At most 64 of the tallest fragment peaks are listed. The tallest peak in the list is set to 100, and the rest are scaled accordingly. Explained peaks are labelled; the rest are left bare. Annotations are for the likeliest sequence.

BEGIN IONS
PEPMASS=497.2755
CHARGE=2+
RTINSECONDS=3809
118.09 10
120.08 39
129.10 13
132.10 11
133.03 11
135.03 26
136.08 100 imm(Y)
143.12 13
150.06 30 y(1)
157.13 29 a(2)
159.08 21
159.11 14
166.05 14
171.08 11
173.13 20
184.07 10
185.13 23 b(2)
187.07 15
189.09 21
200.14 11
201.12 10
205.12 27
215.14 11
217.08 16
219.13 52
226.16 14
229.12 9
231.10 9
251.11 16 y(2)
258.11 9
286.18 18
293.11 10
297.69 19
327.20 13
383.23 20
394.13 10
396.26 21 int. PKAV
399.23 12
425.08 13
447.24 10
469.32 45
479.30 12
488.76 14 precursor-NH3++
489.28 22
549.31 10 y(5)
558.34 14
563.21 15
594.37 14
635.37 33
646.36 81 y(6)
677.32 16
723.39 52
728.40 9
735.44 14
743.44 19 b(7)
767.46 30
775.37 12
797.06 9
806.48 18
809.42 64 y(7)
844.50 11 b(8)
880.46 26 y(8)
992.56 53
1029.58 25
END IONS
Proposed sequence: IAYPKAVTM [almost certain, 99%]
Modified residues: none; Theoretical neutral mass: 992.5365 Da; Precursor error: -0.0 ppm; Intensity explained: 32%; Bond coverage: 6 of 8; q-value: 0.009; Precursor neutral mass: 992.536 Da

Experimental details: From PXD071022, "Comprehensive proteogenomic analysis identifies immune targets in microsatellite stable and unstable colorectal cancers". Sample: Homo sapiens. Recorded for this sample: material: primary tumor tissue (colon); clinical group: colorectal adenocarcinoma; extract: HLA class I peptides (W6/32 immunoprecipitation). The peptides were not produced by a protease digestion step. The instrument was Orbitrap Ascend.